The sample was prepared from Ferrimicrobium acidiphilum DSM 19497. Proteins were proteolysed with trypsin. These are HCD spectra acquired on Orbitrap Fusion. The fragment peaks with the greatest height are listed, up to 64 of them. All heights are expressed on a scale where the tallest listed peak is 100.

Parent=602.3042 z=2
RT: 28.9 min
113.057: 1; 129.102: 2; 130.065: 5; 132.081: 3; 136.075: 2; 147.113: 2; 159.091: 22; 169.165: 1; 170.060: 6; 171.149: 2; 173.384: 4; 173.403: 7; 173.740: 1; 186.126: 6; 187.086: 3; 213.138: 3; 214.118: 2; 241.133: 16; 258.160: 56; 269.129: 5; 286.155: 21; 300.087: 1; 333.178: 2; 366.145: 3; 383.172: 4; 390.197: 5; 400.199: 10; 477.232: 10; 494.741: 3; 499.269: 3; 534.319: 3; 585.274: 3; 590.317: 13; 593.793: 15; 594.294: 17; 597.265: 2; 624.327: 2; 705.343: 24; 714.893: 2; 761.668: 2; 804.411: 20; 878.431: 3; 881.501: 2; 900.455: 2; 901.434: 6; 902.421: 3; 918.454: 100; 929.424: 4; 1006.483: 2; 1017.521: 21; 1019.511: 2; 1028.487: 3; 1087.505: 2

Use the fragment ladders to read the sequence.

The precursor is at m/z 602.3042, its charge is 2+, and its neutral mass is 1202.594 Da.

From the C-terminus, the y series, with water plus one proton (19.018) as its origin:
y1 147.113: +128.095 = K
y? 333.178: +186.065 = perhaps W, or A + D, or E + G (order unknown)
y? 390.197: +57.019 = G
y? 477.232: +87.035 = S
y? 590.317: +113.085 = L/I
y? 705.343: +115.026 = D
y? 804.411: +99.068 = V
y? 918.454: +114.043 = N
y? 1017.521: +99.067 = V
From the last y ion up to MH+: 186.08 = W

The b ladder begins at 1.007 (a proton) and is read from the N-terminus:
b2 286.155: +285.148 = perhaps E + R, or V + W (order unknown)
b3 400.199: +114.044 = N
b4 499.269: +99.070 = V

Sequence with mass gaps: WVNVDLSG[186.065 Da]K. Each L may be isoleucine.

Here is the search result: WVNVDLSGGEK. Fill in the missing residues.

186.065: GE, 186.064 by calculation
Its calculated mass is 1202.593 Da, and the precursor gives 1202.594.

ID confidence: 99%
Annotated peaks:
- 147.113: y1
- 333.178: y3
- 390.197: y4
- 477.232: y5
- 590.317: y6
- 705.343: y7
- 804.411: y8
- 918.454: y9
- 1017.521: y10
- 286.155: b2
- 400.199: b3
- 499.269: b4
- 129.102: y1-18
- 901.434: y9-17
- 383.172: b3-17
- 597.265: b5-17
- 258.160: a2
- 593.793: precursor-17^2+
- 186.126: int VN-28
- 214.118: int VN
- 159.091: imm(W)
- 594.294: precursor-17^2+ iso1